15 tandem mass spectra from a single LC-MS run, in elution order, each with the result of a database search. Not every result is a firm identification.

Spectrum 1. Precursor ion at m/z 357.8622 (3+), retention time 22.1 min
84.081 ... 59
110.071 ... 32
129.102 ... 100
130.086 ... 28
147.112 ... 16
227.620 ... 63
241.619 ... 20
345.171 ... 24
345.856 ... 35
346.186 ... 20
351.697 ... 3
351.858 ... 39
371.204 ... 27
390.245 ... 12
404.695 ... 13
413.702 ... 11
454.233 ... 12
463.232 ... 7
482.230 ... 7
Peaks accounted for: 129.10: y1-H2O; 84.08: imm K-NH3; 351.86: prec-H2O(3+); 110.07: imm H; 130.09: y1-NH3; 345.17: b3; 241.62: b4(2+); 147.11: y1; 404.70: b7-H2O(2+); 454.23: b8-H2O(2+); 413.70: b7(2+); 463.23: b8(2+); 482.23: b4
Best candidate: RMGHTDKVK
Certainty: firm
Explained intensity: 70%
Bond coverage: 4 of 8
Protein's organism: Pseudomonas putida

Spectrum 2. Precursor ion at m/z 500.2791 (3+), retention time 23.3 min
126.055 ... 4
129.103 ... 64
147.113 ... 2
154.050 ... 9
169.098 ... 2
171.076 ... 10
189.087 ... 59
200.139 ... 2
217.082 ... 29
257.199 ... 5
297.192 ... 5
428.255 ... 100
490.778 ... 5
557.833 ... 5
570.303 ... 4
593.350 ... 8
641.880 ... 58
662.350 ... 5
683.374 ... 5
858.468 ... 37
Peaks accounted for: 428.26: y12(3+); 129.10: y1-H2O; 189.09: a2; 641.88: y12(2+); 858.47: y8; 217.08: b2; 593.35: y11(2+); 662.35: y6; 557.83: y10(2+); 297.19: internal PAK; 257.20: internal KK; 169.10: internal PA; 200.14: y2-H2O; 147.11: y1
Best candidate: SEPAKKPVTNTQAK
Certainty: good
Explained intensity: 91%
Bond coverage: 6 of 13
Protein's organism: Pseudomonas putida

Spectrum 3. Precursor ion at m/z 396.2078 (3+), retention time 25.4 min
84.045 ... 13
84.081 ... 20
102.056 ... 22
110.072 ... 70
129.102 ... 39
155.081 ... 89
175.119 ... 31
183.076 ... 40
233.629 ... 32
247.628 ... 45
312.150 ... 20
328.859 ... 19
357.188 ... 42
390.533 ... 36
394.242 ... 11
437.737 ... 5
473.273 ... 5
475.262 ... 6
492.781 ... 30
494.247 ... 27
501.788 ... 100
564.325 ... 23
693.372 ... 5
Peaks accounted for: 110.07: imm H; 247.63: b4(2+); 357.19: b3; 390.53: prec-NH3(3+); 175.12: y1; 494.25: b4; 564.33: y4; 102.06: imm E; 84.08: imm K-NH3; 312.15: b5(2+); 84.05: imm E-H2O; 693.37: y5
Best candidate: RAEHENFKR
Certainty: firm
Explained intensity: 49%
Bond coverage: 4 of 8
Protein's organism: Pseudomonas putida

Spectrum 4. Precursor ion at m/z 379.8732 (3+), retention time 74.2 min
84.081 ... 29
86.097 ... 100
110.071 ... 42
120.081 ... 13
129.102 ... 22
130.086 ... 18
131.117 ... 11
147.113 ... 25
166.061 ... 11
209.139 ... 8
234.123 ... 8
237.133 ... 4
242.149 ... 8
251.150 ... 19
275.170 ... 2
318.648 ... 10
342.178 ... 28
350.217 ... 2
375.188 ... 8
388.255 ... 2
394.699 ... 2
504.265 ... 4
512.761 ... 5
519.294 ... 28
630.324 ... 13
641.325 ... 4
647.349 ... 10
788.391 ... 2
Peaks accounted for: 86.10: imm L/I; 110.07: imm H; 84.08: imm K-NH3; 342.18: y8(3+); 147.11: y1; 129.10: y1-H2O; 251.15: b2; 130.09: y1-NH3; 120.08: imm F; 209.14: internal HV-CO; 375.19: b6(2+); 512.76: y8(2+); 237.13: internal HV; 504.27: y4; 641.33: y5; 394.70: y6(2+); 788.39: y6; 350.22: b3
Best candidate: LHVFHDLEK
Certainty: firm
Explained intensity: 76%
Bond coverage: 7 of 8
Protein's organism: Pseudomonas putida
Apparently also in the isolation window: LQMLGAK (2+), giving 242.15: b2; 275.17: y3; 388.26: y4; 519.29: y5; 647.35: y6

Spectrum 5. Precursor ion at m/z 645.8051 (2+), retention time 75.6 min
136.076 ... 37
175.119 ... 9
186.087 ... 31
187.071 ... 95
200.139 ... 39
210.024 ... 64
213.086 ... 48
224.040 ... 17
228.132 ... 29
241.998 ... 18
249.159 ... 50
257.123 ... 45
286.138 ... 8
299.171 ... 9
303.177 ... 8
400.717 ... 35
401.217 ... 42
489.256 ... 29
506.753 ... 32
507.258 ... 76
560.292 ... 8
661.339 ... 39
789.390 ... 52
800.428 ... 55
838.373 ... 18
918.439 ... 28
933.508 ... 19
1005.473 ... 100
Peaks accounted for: 1005.47: y8; 187.07: b2; 789.39: y6; 661.34: y5; 489.26: y3; 918.44: y7; 175.12: y1; 286.14: b3; 560.29: y4; 303.18: y2
Best candidate: GEVSEQTAWQR
Certainty: firm
Explained intensity: 36%
Bond coverage: 9 of 10
Protein's organism: Pseudomonas putida

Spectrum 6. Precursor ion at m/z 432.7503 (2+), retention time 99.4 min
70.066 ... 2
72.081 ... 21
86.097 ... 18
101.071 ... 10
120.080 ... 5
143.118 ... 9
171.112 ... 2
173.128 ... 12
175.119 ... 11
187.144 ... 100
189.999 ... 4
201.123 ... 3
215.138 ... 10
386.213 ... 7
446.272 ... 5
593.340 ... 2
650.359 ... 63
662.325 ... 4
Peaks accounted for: 187.14: a2; 650.36: y6; 72.08: imm V; 86.10: imm L/I; 173.13: internal TV-CO; 175.12: y1; 215.14: b2; 143.12: internal IG-CO; 120.08: imm F; 446.27: y4; 201.12: internal TV; 171.11: internal IG; 593.34: y5
Best candidate: TIGFATVR
Certainty: firm
Explained intensity: 91%
Bond coverage: 4 of 7
Protein's organism: Pseudomonas putida

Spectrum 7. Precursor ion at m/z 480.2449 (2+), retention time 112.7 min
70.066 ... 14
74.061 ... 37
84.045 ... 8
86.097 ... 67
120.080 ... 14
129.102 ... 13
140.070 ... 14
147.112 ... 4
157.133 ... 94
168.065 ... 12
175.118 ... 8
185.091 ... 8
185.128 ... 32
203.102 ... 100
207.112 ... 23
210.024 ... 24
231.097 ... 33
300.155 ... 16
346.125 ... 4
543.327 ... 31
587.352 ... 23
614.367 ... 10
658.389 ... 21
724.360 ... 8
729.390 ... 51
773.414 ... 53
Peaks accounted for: 203.10: a2; 86.10: imm L/I; 729.39: y6; 74.06: a1; 231.10: b2; 543.33: y4; 70.07: imm P; 129.10: y1-H2O; 614.37: y5; 84.05: imm E-H2O; 147.11: y1; 346.13: b3
Best candidate: TEDAPWLK
Certainty: firm
Explained intensity: 51%
Bond coverage: 4 of 7
Protein's organism: Pseudomonas putida

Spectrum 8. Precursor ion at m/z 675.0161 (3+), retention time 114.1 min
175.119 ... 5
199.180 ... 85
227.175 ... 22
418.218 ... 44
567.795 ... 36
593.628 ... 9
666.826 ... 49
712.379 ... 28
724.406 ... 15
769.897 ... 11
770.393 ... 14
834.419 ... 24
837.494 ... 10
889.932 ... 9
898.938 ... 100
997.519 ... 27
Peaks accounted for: 898.94: y15(2+); 199.18: a2; 418.22: y3; 712.38: y12(2+); 834.42: y14(2+); 227.18: b2; 770.39: y13(2+) iso1; 769.90: y13(2+); 889.93: y15-H2O(2+); 175.12: y1
Best candidate: LIEEDGGKIHRLEDWGR
Certainty: good
Explained intensity: 70%
Bond coverage: 6 of 16
Protein's organism: Pseudomonas putida

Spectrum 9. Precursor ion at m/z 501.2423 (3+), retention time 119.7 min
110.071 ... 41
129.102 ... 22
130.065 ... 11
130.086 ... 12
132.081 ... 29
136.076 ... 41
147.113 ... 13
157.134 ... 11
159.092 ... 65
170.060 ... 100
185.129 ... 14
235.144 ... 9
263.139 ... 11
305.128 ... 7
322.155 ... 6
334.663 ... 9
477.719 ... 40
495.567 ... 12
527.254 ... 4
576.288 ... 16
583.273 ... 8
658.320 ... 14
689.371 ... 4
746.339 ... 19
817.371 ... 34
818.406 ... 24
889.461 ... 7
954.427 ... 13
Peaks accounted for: 159.09: imm W; 136.08: imm Y; 110.07: imm H; 477.72: y8(2+); 817.37: y7; 129.10: y1-H2O; 746.34: y6; 658.32: y11(2+); 954.43: y8; 147.11: y1; 495.57: prec-NH3(3+); 130.09: y1-NH3; 263.14: internal YV; 235.14: internal YV-CO; 583.27: y5; 322.16: a2; 527.25: y9(2+)
Best candidate: WYVVHAYSGYEK
Certainty: firm
Explained intensity: 61%
Bond coverage: 7 of 11
Protein's organism: Pseudomonas putida

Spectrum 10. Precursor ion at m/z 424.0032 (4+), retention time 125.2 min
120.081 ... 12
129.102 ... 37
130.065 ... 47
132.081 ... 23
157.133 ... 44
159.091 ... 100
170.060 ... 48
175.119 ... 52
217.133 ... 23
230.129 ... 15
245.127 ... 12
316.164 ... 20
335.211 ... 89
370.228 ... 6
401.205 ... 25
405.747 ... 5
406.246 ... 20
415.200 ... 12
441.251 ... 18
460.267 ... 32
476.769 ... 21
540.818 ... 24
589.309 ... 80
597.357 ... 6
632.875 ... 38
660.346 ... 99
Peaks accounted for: 335.21: y6(2+); 175.12: y1; 157.13: a2; 632.88: y12(2+); 540.82: y10(2+); 476.77: y9(2+); 316.16: internal APF; 441.25: y8(2+); 120.08: imm F; 597.36: y11(2+)
Best candidate: IAPFAIKAPDGRPLAR
Certainty: good
Explained intensity: 36%
Bond coverage: 7 of 15
Protein's organism: Pseudomonas putida

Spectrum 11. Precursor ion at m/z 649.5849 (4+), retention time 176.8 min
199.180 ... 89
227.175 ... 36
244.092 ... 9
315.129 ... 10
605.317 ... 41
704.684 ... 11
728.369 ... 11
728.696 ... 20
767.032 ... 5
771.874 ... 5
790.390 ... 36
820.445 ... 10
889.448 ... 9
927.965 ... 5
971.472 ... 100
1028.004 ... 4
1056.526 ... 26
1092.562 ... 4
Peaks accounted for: 971.47: y15(2+); 199.18: a2; 605.32: y4; 790.39: y20(3+); 227.18: b2; 1056.53: y17(2+); 704.68: y17(3+); 728.37: y18(3+); 820.45: y6; 315.13: internal ADAG; 244.09: internal DAG; 927.97: y14(2+); 1028.00: y16(2+)
Best candidate: LLADAGISESQRYEELSKPFWR
Certainty: good
Explained intensity: 90%
Bond coverage: 8 of 21
Protein's organism: Pseudomonas putida

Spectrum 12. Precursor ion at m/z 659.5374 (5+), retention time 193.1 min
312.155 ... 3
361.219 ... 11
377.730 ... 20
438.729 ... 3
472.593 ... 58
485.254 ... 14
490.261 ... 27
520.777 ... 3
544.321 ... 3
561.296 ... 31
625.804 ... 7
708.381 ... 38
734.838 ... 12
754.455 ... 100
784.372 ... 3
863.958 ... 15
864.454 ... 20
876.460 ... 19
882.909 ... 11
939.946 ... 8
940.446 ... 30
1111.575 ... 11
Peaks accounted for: 472.59: y13(3+); 708.38: y6; 561.30: y5; 940.45: b8; 490.26: y4; 864.45: y16(2+) iso1; 876.46: y8; 863.96: y16(2+); 734.84: b12(2+); 361.22: y3; 939.95: b16(2+); 312.16: internal PVD; 784.37: b13(2+); 438.73: y8(2+)
Best candidate: SMVEWHGIPFFHVPVDPKDKAPAFAEVSR
Certainty: good
Explained intensity: 62%
Bond coverage: 9 of 28
Protein's organism: Pseudomonas putida

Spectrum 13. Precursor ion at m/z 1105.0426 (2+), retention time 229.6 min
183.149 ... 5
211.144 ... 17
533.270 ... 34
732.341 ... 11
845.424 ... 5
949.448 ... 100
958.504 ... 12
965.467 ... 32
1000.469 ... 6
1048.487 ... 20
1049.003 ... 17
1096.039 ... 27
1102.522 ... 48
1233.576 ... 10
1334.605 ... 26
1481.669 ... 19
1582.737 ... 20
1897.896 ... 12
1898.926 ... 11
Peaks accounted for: 949.45: y17(2+); 1102.52: y10; 533.27: y5; 965.47: y9; 1096.04: prec-H2O(2+); 1334.61: y12; 1582.74: y14; 1048.49: y19(2+); 1481.67: y13; 211.14: b2; 958.50: b9-H2O; 1897.90: y17; 732.34: y13-H2O(2+); 1233.58: y11; 183.15: a2
Best candidate: LPTPFATFTMHGFLDEATGR
Certainty: firm
Explained intensity: 91%
Bond coverage: 10 of 19
Protein's organism: Pseudomonas putida

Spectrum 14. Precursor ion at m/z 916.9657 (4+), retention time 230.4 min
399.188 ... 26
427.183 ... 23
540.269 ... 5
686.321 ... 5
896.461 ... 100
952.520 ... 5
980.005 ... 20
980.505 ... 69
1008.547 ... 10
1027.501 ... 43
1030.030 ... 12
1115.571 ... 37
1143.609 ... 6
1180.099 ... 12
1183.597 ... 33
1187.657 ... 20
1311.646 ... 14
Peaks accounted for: 896.46: y8; 1027.50: y9; 1183.60: y11; 427.18: b4-NH3; 1311.65: y12; 1180.10: y21(2+); 686.32: y6; 540.27: b11(2+)
Best candidate: QSDILATGGVHIGGTDFDKQLSLQGVMPLFGYGSR
Certainty: tentative

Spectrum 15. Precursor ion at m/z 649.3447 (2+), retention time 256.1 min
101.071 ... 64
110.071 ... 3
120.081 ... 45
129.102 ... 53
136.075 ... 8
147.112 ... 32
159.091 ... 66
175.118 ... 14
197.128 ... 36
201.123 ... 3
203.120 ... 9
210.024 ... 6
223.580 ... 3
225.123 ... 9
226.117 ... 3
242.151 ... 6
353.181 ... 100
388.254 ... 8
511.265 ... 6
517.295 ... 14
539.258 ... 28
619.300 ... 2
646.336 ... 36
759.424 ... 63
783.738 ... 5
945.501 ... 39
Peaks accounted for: 353.18: b3; 159.09: imm W; 101.07: imm Q; 759.42: y6; 129.10: y1-H2O; 945.50: y7; 646.34: y5; 197.13: a2; 147.11: y1; 539.26: b4; 517.30: y4; 225.12: b2; 388.25: y3; 242.15: internal LQ; 511.27: a4
Best candidate: [Gln->pyro-Glu]-QLQWLEEQLK
Certainty: firm
Explained intensity: 85%
Bond coverage: 7 of 9
Protein's organism: Pseudomonas putida

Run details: Organism: Pseudomonas putida KT2440. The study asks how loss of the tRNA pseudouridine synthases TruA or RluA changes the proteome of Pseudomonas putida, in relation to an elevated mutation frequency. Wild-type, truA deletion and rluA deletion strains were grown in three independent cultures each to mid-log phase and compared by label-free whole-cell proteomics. Experimental condition: strain: PaW85 (KT2440 isogenic); material: whole cells; genotype: truA deletion; medium: M9 glucose + casamino acids; time: mid-log phase. Proteins were digested with trypsin. What were the spectra measured on? LTQ Orbitrap XL.